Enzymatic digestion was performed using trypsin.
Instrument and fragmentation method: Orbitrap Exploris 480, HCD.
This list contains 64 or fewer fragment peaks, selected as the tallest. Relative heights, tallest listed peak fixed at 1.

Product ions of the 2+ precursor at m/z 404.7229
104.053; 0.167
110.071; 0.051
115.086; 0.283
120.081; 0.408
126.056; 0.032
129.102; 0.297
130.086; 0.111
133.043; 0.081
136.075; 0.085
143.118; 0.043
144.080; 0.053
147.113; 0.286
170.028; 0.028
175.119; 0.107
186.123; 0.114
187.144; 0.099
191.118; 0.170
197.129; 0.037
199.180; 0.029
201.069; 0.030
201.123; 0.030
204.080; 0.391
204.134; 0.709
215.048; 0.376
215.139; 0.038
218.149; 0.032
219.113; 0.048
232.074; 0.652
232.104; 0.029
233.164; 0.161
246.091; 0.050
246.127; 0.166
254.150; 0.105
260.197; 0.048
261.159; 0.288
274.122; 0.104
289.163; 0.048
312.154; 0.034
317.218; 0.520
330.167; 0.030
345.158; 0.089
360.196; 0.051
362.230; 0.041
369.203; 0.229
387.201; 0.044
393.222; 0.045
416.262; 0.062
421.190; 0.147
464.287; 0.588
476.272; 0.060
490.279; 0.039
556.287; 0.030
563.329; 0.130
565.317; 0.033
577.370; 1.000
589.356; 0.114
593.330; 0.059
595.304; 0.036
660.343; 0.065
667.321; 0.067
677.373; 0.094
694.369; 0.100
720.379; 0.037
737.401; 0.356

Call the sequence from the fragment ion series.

The precursor, m/z 404.7229 with charge state 2+, has neutral mass 807.431 Da.

y series read C-terminus first; origin at water plus a proton (19.018):
y1 147.113: +128.095 = K
y2 204.134: +57.021 = G
y3 317.218: +113.084 = L/I
y4 464.287: +147.069 = F
y5 577.370: +113.083 = L/I
y6 737.401: +160.031 = C(+57.02)
Delta (MH+ - last y): 71.04 = A

b-ion ladder, read starting at the N-terminus, from a single proton (1.007):
b2 232.074: +231.067 = a gap consistent with A + C(+57.02)
b3 345.158: +113.084 = L/I

AC[Carbamidomethyl]LFLGK is the matched peptide, and its calculated mass is 807.431 Da. Telling L from I takes more than these masses.

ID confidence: 99%
Ions assigned:
imm F	120.081
y1-H2O	129.102
y1-NH3	130.086
imm C(cam)	133.043
y1	147.113
y2-H2O	186.123
a2	204.080
y2	204.134
b2	232.074
internal LF-CO	233.164
internal C[Carbamidomethyl]L-CO	246.127
internal LF	261.159
internal C[Carbamidomethyl]L	274.122
y3	317.218
b3	345.158
y6++	369.203
internal C[Carbamidomethyl]LF	421.190
y4	464.287
y5	577.370
y6-NH3	720.379
y6	737.401